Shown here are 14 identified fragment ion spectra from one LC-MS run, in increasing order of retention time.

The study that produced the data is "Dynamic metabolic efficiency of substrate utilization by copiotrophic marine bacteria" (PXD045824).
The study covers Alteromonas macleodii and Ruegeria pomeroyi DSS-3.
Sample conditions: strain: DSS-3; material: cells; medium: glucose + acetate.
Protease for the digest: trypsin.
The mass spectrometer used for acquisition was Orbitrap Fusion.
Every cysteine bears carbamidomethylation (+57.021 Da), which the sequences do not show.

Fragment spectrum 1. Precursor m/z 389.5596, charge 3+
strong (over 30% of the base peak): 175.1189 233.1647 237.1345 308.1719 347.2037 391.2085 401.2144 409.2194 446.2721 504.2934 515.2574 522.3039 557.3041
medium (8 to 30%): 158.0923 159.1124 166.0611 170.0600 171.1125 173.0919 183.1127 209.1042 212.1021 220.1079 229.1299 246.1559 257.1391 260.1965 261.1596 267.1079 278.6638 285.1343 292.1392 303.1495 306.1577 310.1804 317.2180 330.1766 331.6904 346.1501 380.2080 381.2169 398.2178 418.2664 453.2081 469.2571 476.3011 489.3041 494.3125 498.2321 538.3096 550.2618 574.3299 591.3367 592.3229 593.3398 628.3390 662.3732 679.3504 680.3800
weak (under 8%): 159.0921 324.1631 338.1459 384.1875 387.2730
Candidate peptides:
1. VHATIAQVTAR, high, 99%
PTMs: none | Matched intensity: 54% | Protein: Phosphogluconate dehydratase (edd, Q5LP20) | Species: Ruegeria pomeroyi
Explained peaks: 175.1189 -> y1, 246.1559 -> y2, 347.2037 -> y3, 446.2721 -> y4, 574.3299 -> y5, 237.1345 -> b2, 308.1719 -> b3, 409.2194 -> b4, 522.3039 -> b5, 593.3398 -> b6, 158.0923 -> y1-NH3, 229.1299 -> y2-NH3, 330.1766 -> y3-NH3, 557.3041 -> y5-NH3, 278.6638 -> y5-H2O++, 628.3390 -> y6-NH3, 391.2085 -> b4-H2O, 504.2934 -> b5-H2O, 173.0919 -> int(AT), 209.1042 -> int(HA)
Probable co-eluting peptide: SVHEPMATGLK, charge 3, m/z 390.54; its peaks: 260.1965 -> y2, 317.2180 -> y3, 418.2664 -> y4, 453.2081 -> b4, 489.3041 -> y5, 550.2618 -> b5

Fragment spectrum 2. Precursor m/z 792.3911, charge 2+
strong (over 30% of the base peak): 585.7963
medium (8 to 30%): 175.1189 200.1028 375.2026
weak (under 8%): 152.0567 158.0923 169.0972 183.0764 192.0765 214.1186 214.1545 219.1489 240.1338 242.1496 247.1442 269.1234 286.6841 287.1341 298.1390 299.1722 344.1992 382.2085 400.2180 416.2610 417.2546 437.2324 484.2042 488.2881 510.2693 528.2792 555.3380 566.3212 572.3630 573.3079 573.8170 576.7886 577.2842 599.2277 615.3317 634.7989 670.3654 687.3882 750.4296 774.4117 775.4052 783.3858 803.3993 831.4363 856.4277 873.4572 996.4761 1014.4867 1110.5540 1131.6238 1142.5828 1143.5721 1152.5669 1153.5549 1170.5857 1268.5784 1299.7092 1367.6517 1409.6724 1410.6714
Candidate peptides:
1. AQVDPAEADDRLQR, high, 99%
PTMs: none | Matched intensity: 70% | Protein: tRNA-2-methylthio-N(6)-dimethylallyladenosine synthase (miaB, Q5LLM0) | Species: Ruegeria pomeroyi
Explained peaks: 175.1189 -> y1, 416.2610 -> y3, 572.3630 -> y4, 687.3882 -> y5, 873.4572 -> y7, 437.2324 -> y7++, 1170.5857 -> y10, 585.7963 -> y10++, 200.1028 -> b2, 299.1722 -> b3, 1409.6724 -> b13, 158.0923 -> y1-NH3, 555.3380 -> y4-NH3, 670.3654 -> y5-NH3, 856.4277 -> y7-NH3, 1152.5669 -> y10-H2O, 1153.5549 -> y10-NH3, 576.7886 -> y10-H2O++, 577.2842 -> y10-NH3++, 1268.5784 -> y11-NH3, 634.7989 -> y11-NH3++, 1367.6517 -> y12-NH3, 183.0764 -> b2-NH3, 783.3858 -> precursor-H2O++, 169.0972 -> int(PA), 214.1545 -> int(LQ-CO), 242.1496 -> int(LQ), 298.1390 -> int(PAE), 484.2042 -> int(PAEAD), 599.2277 -> int(PAEADD), 1410.6714 -> b13 13C

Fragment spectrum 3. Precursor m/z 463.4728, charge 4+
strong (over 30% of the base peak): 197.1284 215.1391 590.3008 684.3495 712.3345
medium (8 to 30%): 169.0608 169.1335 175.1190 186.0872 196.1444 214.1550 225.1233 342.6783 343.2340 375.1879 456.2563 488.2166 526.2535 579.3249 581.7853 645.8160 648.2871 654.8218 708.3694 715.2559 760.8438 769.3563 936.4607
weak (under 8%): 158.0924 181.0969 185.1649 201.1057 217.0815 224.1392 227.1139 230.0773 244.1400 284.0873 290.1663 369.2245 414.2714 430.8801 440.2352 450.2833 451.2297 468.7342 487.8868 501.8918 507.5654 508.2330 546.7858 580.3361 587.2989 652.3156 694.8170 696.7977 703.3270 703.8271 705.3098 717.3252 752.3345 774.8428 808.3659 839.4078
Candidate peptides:
1. EIANDESRPMEERFK, high, 99%
PTMs: none | Matched intensity: 40% | Protein: Small ribosomal subunit protein uS14 (rpsN, Q5LW45) | Species: Ruegeria pomeroyi
Explained peaks: 450.2833 -> y3, 579.3249 -> y4, 290.1663 -> y4++, 708.3694 -> y5, 839.4078 -> y6, 936.4607 -> y7, 468.7342 -> y7++, 546.7858 -> y8++, 590.3008 -> y9++, 654.8218 -> y10++, 712.3345 -> y11++, 769.3563 -> y12++, 581.7853 -> y9-NH3++, 645.8160 -> y10-H2O++, 703.3270 -> y11-H2O++, 703.8271 -> y11-NH3++, 760.8438 -> y12-NH3++, 225.1233 -> b2-H2O, 215.1391 -> a2
Probable co-eluting peptide: QLPMSPPR, charge 2, m/z 463.25; its peaks: 175.1190 -> y1, 369.2245 -> y3, 456.2563 -> y4, 587.2989 -> y5, 684.3495 -> y6

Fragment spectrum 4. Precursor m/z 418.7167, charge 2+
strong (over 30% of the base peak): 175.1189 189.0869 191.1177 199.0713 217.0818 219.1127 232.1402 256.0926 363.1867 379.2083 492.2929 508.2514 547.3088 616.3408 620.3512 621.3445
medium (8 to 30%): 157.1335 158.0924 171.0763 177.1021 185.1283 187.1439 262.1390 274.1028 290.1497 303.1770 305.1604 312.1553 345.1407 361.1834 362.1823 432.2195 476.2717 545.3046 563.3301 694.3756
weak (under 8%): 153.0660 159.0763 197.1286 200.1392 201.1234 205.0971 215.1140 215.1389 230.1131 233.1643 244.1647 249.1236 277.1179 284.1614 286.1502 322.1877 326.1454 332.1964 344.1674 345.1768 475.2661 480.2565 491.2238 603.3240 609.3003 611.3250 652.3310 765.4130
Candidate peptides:
1. DTGAIGFR, high, 99%
PTMs: none | Matched intensity: 44% | Protein: Phytase-like domain-containing protein (SPO0125, Q5LWS5) | Species: Ruegeria pomeroyi
Explained peaks: 175.1189 -> y1, 322.1877 -> y2, 379.2083 -> y3, 492.2929 -> y4, 563.3301 -> y5, 620.3512 -> y6, 217.0818 -> b2, 274.1028 -> b3, 345.1407 -> b4, 158.0924 -> y1-NH3, 305.1604 -> y2-NH3, 362.1823 -> y3-NH3, 475.2661 -> y4-NH3, 603.3240 -> y6-NH3, 199.0713 -> b2-H2O, 256.0926 -> b3-H2O, 189.0869 -> a2, 157.1335 -> int(AI-CO), 159.0763 -> int(TG), 177.1021 -> int(GF-CO), 185.1283 -> int(AI), 205.0971 -> int(GF), 230.1131 -> int(TGA)
Probable co-eluting peptide: AAFAITDK, charge 2, m/z 418.73; its peaks: 262.1390 -> y2, 290.1497 -> b3, 363.1867 -> y3, 476.2717 -> y4, 547.3088 -> y5, 694.3756 -> y6, 765.4130 -> y7

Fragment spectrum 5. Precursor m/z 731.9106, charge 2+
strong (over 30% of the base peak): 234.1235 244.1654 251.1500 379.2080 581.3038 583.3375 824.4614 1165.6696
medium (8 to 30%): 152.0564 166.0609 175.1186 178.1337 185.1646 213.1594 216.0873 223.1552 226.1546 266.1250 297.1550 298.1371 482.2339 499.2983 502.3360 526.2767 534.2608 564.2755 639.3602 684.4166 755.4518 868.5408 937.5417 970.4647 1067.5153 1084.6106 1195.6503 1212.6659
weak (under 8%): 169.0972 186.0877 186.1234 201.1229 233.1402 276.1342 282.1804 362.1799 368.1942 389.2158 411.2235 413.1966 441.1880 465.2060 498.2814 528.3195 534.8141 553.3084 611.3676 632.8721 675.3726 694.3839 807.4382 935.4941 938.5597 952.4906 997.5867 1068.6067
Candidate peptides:
1. LHQFLPAQANVPK, high, 99%
PTMs: none | Matched intensity: 55% | Protein: TRAP dicarboxylate transporter, DctP subunit (SPO3693, Q5LM71) | Species: Ruegeria pomeroyi
Explained peaks: 244.1654 -> y2, 528.3195 -> y5, 824.4614 -> y8, 937.5417 -> y9, 1084.6106 -> y10, 1212.6659 -> y11, 675.3726 -> y12++, 251.1500 -> b2, 379.2080 -> b3, 526.2767 -> b4, 639.3602 -> b5, 807.4382 -> b7, 935.4941 -> b8, 226.1546 -> y2-H2O, 1195.6503 -> y11-NH3, 233.1402 -> b2-H2O, 362.1799 -> b3-NH3, 223.1552 -> a2, 498.2814 -> a4, 611.3676 -> a5, 169.0972 -> int(PA), 186.0877 -> int(AN), 266.1250 -> int(HQ), 276.1342 -> int(QF), 282.1804 -> int(LPA), 297.1550 -> int(PAQ), 368.1942 -> int(PAQA), 389.2158 -> int(QFL), 482.2339 -> int(PAQAN), 581.3038 -> int(PAQANV)

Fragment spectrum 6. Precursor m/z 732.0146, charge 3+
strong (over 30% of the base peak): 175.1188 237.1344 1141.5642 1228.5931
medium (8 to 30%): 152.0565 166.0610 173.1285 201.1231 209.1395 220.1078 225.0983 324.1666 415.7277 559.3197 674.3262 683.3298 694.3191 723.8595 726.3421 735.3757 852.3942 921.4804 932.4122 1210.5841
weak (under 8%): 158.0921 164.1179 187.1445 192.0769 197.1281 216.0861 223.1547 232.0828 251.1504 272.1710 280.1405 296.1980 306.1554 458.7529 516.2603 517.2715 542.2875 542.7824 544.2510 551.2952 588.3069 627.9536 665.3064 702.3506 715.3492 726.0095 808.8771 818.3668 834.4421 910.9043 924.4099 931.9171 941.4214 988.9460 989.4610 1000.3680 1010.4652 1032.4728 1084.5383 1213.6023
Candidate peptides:
1. LSLCSSCLGDRDRDLAAER, fairly high, 90%
PTMs: only the fixed ones | Matched intensity: 28% | Protein: Metal-binding protein (SPO2878, Q5LPH0) | Species: Ruegeria pomeroyi
Explained peaks: 175.1188 -> y1, 559.3197 -> y5, 415.7277 -> y7++, 551.2952 -> y9++, 665.3064 -> y17+++, 694.3191 -> y18+++, 201.1231 -> b2, 818.3668 -> b14++, 1010.4652 -> b18++, 158.0921 -> y1-NH3, 542.7824 -> y9-NH3++, 808.8771 -> y14-NH3++, 852.3942 -> y15-NH3++, 931.9171 -> y16-H2O++, 932.4122 -> y16-NH3++, 988.9460 -> y17-NH3++, 1032.4728 -> y18-NH3++, 296.1980 -> b3-H2O, 173.1285 -> a2, 726.0095 -> precursor-H2O+++, 726.3421 -> precursor-NH3+++

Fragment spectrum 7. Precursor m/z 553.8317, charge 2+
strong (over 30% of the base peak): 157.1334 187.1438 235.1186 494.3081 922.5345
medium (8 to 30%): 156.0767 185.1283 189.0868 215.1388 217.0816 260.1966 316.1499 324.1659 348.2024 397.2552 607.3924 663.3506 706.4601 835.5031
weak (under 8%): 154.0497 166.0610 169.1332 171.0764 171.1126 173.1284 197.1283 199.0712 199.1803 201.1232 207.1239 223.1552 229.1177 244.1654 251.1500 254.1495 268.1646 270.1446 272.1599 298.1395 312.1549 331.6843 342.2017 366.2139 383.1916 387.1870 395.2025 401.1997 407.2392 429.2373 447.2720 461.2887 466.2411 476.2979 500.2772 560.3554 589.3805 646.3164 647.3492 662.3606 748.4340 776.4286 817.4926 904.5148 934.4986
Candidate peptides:
1. AISEVLPHLK, high, 99%
PTMs: none | Matched intensity: 74% | Protein: Glyceraldehyde-3-phosphate dehydrogenase (gap-1, Q5LVK0) | Species: Ruegeria pomeroyi
Explained peaks: 260.1966 -> y2, 397.2552 -> y3, 494.3081 -> y4, 607.3924 -> y5, 706.4601 -> y6, 835.5031 -> y7, 922.5345 -> y8, 185.1283 -> b2, 272.1599 -> b3, 401.1997 -> b4, 476.2979 -> y4-H2O, 817.4926 -> y7-H2O, 254.1495 -> b3-H2O, 383.1916 -> b4-H2O, 157.1334 -> a2, 244.1654 -> a3, 173.1284 -> int(IS-CO), 189.0868 -> int(SE-CO), 199.0712 -> int(SE-H2O), 201.1232 -> int(IS), 207.1239 -> int(PH-CO), 217.0816 -> int(SE), 223.1552 -> int(HL-CO), 229.1177 -> int(EV), 235.1186 -> int(PH), 251.1500 -> int(HL), 298.1395 -> int(SEV-H2O), 316.1499 -> int(SEV), 342.2017 -> int(EVL), 348.2024 -> int(LPH), 429.2373 -> int(ISEV), 447.2720 -> int(VLPH), 461.2887 -> int(LPHL)
Probable co-eluting peptide: TLLDPVAAPAH, charge 2, m/z 552.81; its peaks: 156.0767 -> y1, 215.1388 -> b2, 324.1659 -> y3, 395.2025 -> y4, 466.2411 -> y5, 662.3606 -> y7

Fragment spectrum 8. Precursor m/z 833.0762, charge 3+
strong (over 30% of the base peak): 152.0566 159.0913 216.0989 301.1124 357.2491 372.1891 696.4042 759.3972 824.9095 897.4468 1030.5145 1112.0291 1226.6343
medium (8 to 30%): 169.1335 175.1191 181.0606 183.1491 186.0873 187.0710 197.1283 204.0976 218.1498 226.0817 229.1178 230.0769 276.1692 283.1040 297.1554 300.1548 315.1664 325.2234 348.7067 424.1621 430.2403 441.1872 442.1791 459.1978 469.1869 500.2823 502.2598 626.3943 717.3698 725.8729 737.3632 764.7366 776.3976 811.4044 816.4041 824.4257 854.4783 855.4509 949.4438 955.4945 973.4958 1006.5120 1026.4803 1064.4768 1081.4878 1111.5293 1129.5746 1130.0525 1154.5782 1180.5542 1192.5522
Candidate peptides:
1. ENGWFAPRPDAEATTGTPVKPAQG, fairly high, 90%
PTMs: none | Matched intensity: 32% | Protein: Uncharacterized protein (SPO0727, Q5LVH4) | Species: Ruegeria pomeroyi
Explained peaks: 204.0976 -> y2, 372.1891 -> y4, 500.2823 -> y5, 696.4042 -> y7, 348.7067 -> y7++, 854.4783 -> y9, 301.1124 -> b3, 1112.0291 -> b21++, 186.0873 -> y2-H2O, 187.0710 -> y2-NH3, 226.0817 -> b2-H2O, 283.1040 -> b3-H2O, 469.1869 -> b4-H2O, 216.0989 -> a2, 297.1554 -> int(PAQ), 325.2234 -> int(PVK), 159.0913 -> imm(W)
Probable co-eluting peptide: KISYINAHGTSTPVGDVGEVEAVR, charge 3, m/z 833.77; its peaks: 175.1191 -> y1, 759.3972 -> y7, 973.4958 -> y9, 1030.5145 -> y10, 1226.6343 -> y12

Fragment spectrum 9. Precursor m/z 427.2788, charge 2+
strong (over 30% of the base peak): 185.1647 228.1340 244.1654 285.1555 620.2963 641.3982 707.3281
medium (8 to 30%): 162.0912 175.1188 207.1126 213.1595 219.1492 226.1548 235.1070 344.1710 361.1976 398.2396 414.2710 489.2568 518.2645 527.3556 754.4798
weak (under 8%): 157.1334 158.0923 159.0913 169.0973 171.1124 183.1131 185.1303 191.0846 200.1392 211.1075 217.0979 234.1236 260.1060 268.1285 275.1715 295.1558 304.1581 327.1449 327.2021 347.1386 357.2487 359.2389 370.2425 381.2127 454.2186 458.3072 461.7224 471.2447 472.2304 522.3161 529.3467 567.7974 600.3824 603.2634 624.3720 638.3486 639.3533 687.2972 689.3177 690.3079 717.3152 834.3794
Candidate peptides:
1. VINLGLPK, high, 99%
PTMs: none | Matched intensity: 45% | Protein: Sulfotransferase family protein (SPO2648, Q5LQ48) | Species: Ruegeria pomeroyi
Explained peaks: 244.1654 -> y2, 357.2487 -> y3, 414.2710 -> y4, 527.3556 -> y5, 641.3982 -> y6, 754.4798 -> y7, 213.1595 -> b2, 327.2021 -> b3, 226.1548 -> y2-H2O, 624.3720 -> y6-NH3, 185.1647 -> a2, 285.1555 -> int(NLG), 398.2396 -> int(INLG)

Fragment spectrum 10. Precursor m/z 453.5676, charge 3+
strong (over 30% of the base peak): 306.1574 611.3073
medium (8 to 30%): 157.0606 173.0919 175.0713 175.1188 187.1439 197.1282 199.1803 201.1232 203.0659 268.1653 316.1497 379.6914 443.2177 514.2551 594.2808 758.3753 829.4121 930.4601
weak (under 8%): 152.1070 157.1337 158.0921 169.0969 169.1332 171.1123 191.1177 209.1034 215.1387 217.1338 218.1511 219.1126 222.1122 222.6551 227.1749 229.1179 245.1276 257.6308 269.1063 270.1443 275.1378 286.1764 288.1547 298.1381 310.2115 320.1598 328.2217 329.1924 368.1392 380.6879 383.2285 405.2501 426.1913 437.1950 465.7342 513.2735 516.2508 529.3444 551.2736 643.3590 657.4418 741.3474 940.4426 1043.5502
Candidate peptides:
1. SDLLTAFPAHMR, high, 99%
PTMs: none | Matched intensity: 88% | Protein: ExoV domain protein (SPO2019, Q5LRV4) | Species: Ruegeria pomeroyi
Explained peaks: 175.1188 -> y1, 306.1574 -> y2, 443.2177 -> y3, 222.1122 -> y3++, 514.2551 -> y4, 257.6308 -> y4++, 611.3073 -> y5, 758.3753 -> y6, 379.6914 -> y6++, 829.4121 -> y7, 930.4601 -> y8, 465.7342 -> y8++, 1043.5502 -> y9, 203.0659 -> b2, 316.1497 -> b3, 158.0921 -> y1-NH3, 426.1913 -> y3-NH3, 594.2808 -> y5-NH3, 741.3474 -> y6-NH3, 513.2735 -> y9-H2O++, 298.1381 -> b3-H2O, 175.0713 -> a2, 288.1547 -> a3, 169.0969 -> int(PA), 173.0919 -> int(TA), 187.1439 -> int(LT-CO), 191.1177 -> int(AF-CO), 197.1282 -> int(LT-H2O), 199.1803 -> int(LL-CO), 201.1232 -> int(DL-CO), 209.1034 -> int(AH), 215.1387 -> int(LT), 217.1338 -> int(FP-CO), 219.1126 -> int(AF), 227.1749 -> int(LL), 229.1179 -> int(DL), 245.1276 -> int(FP), 268.1653 -> int(LTA-H2O), 269.1063 -> int(HM), 286.1764 -> int(LTA), 310.2115 -> int(LLT-H2O), 320.1598 -> int(TAF), 328.2217 -> int(LLT), 437.1950 -> int(PAHM)

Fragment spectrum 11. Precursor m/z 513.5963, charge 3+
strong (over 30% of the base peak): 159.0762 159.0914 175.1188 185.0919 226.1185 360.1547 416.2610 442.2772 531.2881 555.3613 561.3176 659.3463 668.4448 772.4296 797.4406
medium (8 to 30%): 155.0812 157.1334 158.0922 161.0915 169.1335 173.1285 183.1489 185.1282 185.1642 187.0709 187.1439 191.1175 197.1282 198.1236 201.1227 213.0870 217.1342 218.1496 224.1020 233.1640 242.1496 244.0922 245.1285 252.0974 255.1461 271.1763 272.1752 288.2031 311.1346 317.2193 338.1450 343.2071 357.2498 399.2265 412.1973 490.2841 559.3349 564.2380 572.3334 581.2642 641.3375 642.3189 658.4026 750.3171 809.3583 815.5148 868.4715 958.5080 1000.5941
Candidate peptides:
1. NGPSPQWLQDQLR, high, 99%
PTMs: none | Matched intensity: 37% | Protein: Phenylalanine--tRNA ligase beta subunit (pheT, Q5LMS3) | Species: Ruegeria pomeroyi
Explained peaks: 175.1188 -> y1, 288.2031 -> y2, 416.2610 -> y3, 531.2881 -> y4, 659.3463 -> y5, 772.4296 -> y6, 958.5080 -> y7, 581.2642 -> b6, 158.0922 -> y1-NH3, 271.1763 -> y2-NH3, 641.3375 -> y5-H2O, 642.3189 -> y5-NH3, 252.0974 -> b3-NH3, 338.1450 -> b4-H2O, 564.2380 -> b6-NH3, 750.3171 -> b7-NH3, 412.1973 -> int(PQW), 159.0914 -> imm(W)

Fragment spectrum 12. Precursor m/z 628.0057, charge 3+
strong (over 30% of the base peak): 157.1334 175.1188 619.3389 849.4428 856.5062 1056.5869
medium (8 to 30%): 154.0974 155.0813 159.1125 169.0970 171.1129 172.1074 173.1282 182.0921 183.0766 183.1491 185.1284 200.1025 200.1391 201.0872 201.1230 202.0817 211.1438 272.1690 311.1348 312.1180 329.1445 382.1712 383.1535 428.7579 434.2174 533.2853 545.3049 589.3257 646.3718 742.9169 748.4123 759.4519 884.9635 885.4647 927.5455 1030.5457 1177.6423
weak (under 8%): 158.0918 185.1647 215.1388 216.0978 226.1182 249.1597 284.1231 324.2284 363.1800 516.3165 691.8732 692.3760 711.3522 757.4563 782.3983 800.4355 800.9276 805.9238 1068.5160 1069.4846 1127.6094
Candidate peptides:
1. LASDIQPREDVLAALDR, high, 99%
PTMs: none | Matched intensity: 24% | Protein: PAN domain protein (SPO0133, Q5LWT4) | Species: Ruegeria pomeroyi
Explained peaks: 175.1188 -> y1, 545.3049 -> y5, 757.4563 -> y7, 691.8732 -> y12++, 748.4123 -> y13++, 805.9238 -> y14++, 849.4428 -> y15++, 884.9635 -> y16++, 185.1284 -> b2, 158.0918 -> y1-NH3, 157.1334 -> a2, 692.3760 -> y12++ 13C, 885.4647 -> y16++ 13C

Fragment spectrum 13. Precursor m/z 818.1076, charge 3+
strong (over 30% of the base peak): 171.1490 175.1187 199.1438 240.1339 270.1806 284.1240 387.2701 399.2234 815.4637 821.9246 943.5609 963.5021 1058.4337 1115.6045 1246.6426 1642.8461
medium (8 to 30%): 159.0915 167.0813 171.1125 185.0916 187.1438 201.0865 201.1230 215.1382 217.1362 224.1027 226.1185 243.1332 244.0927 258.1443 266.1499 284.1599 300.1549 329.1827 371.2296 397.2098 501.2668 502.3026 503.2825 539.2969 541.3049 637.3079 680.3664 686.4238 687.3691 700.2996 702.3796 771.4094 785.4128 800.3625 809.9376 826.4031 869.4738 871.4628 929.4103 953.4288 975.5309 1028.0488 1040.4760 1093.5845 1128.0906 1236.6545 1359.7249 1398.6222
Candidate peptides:
1. VVAEKPSVPADLMGDKEALDLVR, high, 99%
PTMs: none | Matched intensity: 67% | Protein: DNA-binding protein, putative (SPO2959, Q5LP89) | Species: Ruegeria pomeroyi
Explained peaks: 175.1187 -> y1, 387.2701 -> y3, 502.3026 -> y4, 686.4238 -> y6, 815.4637 -> y7, 943.5609 -> y8, 1115.6045 -> y10, 1246.6426 -> y11, 1359.7249 -> y12, 680.3664 -> y12++, 1642.8461 -> y15, 821.9246 -> y15++, 871.4628 -> y16++, 963.5021 -> y18++, 199.1438 -> b2, 270.1806 -> b3, 399.2234 -> b4, 1093.5845 -> b11, 171.1490 -> a2, 371.2296 -> a4, 167.0813 -> int(PS-H2O), 171.1125 -> int(VA), 185.0916 -> int(PS), 201.0865 -> int(AE), 240.1339 -> int(EK-H2O), 258.1443 -> int(EK), 266.1499 -> int(PSV-H2O), 284.1240 -> int(PAD), 284.1599 -> int(PSV), 300.1549 -> int(VAE), 329.1827 -> int(AEK), 397.2098 -> int(PADL)

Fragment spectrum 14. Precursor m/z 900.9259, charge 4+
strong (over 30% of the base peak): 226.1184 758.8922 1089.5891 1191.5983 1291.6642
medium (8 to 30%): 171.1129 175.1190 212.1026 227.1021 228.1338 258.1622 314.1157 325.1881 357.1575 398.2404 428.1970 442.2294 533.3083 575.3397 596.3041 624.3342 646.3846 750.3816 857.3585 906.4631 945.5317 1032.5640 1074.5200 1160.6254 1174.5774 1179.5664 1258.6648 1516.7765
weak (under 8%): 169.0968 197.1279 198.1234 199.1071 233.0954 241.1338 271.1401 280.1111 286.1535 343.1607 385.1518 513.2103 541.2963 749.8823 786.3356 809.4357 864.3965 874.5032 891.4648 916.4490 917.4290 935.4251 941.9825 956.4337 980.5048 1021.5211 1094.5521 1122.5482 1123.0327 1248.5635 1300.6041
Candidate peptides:
1. EMAAQYGLAVADKPDSQDICFVPNGNYASVIEK, fairly high, 90%
PTMs: only the fixed ones | Matched intensity: 24% | Protein: tRNA-specific 2-thiouridylase MnmA (mnmA, Q5LST9) | Species: Ruegeria pomeroyi
Explained peaks: 575.3397 -> y5, 646.3846 -> y6, 809.4357 -> y7, 980.5048 -> y9, 1094.5521 -> y10, 1191.5983 -> y11, 596.3041 -> y11++, 864.3965 -> b8, 935.4251 -> b9, 906.4631 -> y8-NH3, 1174.5774 -> y11-NH3, 314.1157 -> b3-H2O, 385.1518 -> b4-H2O, 513.2103 -> b5-H2O, 917.4290 -> b9-H2O, 233.0954 -> a2, 271.1401 -> int(AAQ)
Probable co-eluting peptide: WVPQMAGSAEVLSGITR, charge 2, m/z 901.47; its peaks: 175.1190 -> y1, 286.1535 -> b2, 533.3083 -> y5, 874.5032 -> y8, 945.5317 -> y9, 1032.5640 -> y10, 1089.5891 -> y11, 1160.6254 -> y12, 1291.6642 -> y13, 1516.7765 -> y15